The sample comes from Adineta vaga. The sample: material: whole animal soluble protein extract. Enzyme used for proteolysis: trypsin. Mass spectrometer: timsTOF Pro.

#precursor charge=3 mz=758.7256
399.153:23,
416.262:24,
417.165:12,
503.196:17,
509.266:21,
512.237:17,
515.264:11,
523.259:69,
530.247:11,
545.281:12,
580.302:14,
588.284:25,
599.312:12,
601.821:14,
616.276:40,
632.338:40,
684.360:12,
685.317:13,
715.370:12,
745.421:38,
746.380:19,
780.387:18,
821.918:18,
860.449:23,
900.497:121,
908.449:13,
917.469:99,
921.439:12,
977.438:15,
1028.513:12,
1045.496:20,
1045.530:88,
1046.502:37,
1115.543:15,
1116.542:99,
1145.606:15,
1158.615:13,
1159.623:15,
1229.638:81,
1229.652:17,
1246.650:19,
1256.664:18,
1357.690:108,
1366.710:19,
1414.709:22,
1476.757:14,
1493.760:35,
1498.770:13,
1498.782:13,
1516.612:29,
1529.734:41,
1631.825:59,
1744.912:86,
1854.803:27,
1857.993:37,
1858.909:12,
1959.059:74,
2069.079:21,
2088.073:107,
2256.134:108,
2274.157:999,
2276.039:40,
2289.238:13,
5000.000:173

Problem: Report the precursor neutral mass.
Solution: Neutral mass: 2273.155 Da; formula: (m/z − 1.00728) × 3.

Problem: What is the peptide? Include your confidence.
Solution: DAETILHQHAIQGDITDIQR
Chance of being right: 99%

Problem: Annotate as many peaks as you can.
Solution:
- y3, 416.262
- y5, 632.338
- y6, 745.421
- y7, 860.449
- y8, 917.469
- y9, 1045.530
- y10, 1158.615
- y11, 1229.652
- y12, 1366.710
- y14, 1631.825
- y15, 1744.912
- y16, 1857.993
- y17, 1959.059
- y18, 2088.073
- b4, 417.165
- b5, 530.247
- b7, 780.387
- b8, 908.449
- b9, 1045.496
- b9 2+, 523.259
- b10, 1116.542
- b11, 1229.638
- b12, 1357.690
- b13, 1414.709
- b14, 1529.734
- b15 2+, 821.918
- b17, 1858.909
- y9-NH3, 1028.513
- y13-H2O, 1476.757
- b4-H2O, 399.153
- b5-H2O, 512.237
- b17-NH3 2+, 921.439
- precursor, 2274.157
- y10 13C, 1159.623

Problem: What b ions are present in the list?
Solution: b4, b5, b7, b8, b9, b10, b11, b12, b13, b14, b15 and b17.

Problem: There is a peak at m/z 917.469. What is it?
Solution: m/z 917.469 is identified as y8, representing the last 8 residues (GDITDIQR), charge 1+.